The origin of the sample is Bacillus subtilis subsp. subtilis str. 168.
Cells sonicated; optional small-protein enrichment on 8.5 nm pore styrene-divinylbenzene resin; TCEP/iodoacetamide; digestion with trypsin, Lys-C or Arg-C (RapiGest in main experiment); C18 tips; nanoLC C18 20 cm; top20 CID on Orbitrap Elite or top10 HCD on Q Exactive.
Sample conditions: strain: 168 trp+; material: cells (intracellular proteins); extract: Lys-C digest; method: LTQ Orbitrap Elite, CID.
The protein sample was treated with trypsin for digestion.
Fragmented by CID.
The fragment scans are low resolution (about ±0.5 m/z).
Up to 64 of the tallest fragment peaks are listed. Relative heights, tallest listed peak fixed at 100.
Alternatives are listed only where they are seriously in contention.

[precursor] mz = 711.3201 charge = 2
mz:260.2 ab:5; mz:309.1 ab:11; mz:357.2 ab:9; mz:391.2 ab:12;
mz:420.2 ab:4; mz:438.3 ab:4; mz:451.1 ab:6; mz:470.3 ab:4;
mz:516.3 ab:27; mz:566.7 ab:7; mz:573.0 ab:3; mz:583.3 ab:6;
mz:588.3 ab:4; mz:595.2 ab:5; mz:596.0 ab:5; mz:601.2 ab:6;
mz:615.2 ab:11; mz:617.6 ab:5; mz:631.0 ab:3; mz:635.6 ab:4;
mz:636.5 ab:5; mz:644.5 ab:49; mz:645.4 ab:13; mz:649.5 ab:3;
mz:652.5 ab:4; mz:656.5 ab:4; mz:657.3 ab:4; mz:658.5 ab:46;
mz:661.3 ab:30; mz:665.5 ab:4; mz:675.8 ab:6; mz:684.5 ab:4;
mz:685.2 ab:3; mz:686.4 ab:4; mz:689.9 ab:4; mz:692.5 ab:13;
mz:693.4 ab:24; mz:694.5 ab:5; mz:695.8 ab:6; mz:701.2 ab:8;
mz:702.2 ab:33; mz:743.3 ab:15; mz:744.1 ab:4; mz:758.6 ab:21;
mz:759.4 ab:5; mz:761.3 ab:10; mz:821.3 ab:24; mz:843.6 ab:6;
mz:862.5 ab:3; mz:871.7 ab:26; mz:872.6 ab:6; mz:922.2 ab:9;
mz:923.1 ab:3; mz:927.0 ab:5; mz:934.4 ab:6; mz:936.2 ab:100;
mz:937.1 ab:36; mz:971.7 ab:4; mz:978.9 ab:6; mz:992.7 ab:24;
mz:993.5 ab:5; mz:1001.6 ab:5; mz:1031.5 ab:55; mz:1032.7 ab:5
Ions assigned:
m/z 451.1: y4
m/z 661.3: y6 +PL
m/z 821.3: y7 +C(+57.02)
m/z 934.4: y8 +L
m/z 1031.5: y9 +P
m/z 516.3: y9^2
m/z 566.7: y10^2 +T
m/z 391.2: b4
m/z 601.2: b6 +PL
m/z 761.3: b7 +C(+57.02)
m/z 470.3: b5-H2O
m/z 583.3: b6-H2O
m/z 743.3: b7-H2O
m/z 702.2: precursor-H2O^2
m/z 744.1: b7-H2O iso1
m/z 1032.7: y9 iso1
Candidates, best first:
  SSDTPLC(+57.02)PLC(+57.02)GSK 99%
Monoisotopic mass: 1420.6327 Da
Precursor error: -4.9 ppm
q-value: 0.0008
From protein: Uncharacterized protein YdjO (ydjO, O34759)
Protein positions: 37-49
Neutral mass: 1420.626 Da
Order not fixed by the main ion series: S1-D3, P8-L9, C10-K13